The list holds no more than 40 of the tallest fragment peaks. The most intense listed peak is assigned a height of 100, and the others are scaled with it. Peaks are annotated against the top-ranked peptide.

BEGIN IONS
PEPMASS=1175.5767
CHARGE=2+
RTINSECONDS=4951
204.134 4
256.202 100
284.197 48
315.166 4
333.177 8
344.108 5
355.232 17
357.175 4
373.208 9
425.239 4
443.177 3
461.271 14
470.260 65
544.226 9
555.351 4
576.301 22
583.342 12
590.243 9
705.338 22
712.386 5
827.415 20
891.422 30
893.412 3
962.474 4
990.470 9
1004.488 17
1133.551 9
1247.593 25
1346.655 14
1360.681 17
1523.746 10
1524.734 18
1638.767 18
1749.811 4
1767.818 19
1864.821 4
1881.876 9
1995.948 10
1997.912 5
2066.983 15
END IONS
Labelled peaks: 204.134 -> y2 | 333.177 -> y3 | 461.271 -> y4 | 576.301 -> y5 | 705.338 -> y6 | 891.422 -> y7 | 1004.488 -> y8 | 1133.551 -> y9 | 1247.593 -> y10 | 1360.681 -> y11 | 1523.746 -> y12 | 1638.767 -> y13 | 1767.818 -> y14 | 1995.948 -> y16 | 2066.983 -> y17 | 284.197 -> b2 | 355.232 -> b3 | 470.260 -> b4 | 583.342 -> b5 | 712.386 -> b6 | 827.415 -> b7 | 990.470 -> b8 | 1346.655 -> b11 | 315.166 -> y3-H2O | 1749.811 -> y14-H2O | 256.202 -> a2 | 555.351 -> a5 | 357.175 -> int LNE
What it could be: {"[Carbamidomethyl]-ILADLEDYLNELWEDKEGK": 0.75}

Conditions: The sample analysed here came from Homo sapiens. Experimental condition: strain: HEK293T; material: cells; treatment: paclitaxel (mitotic arrest); time: mitosis; medium: DMEM with 10% fetal bovine serum; extract: anti-FLAG immunoprecipitation, in-gel digest. The peptides result from digestion with trypsin. Spectra from Q Exactive HF, fragmentation method HCD.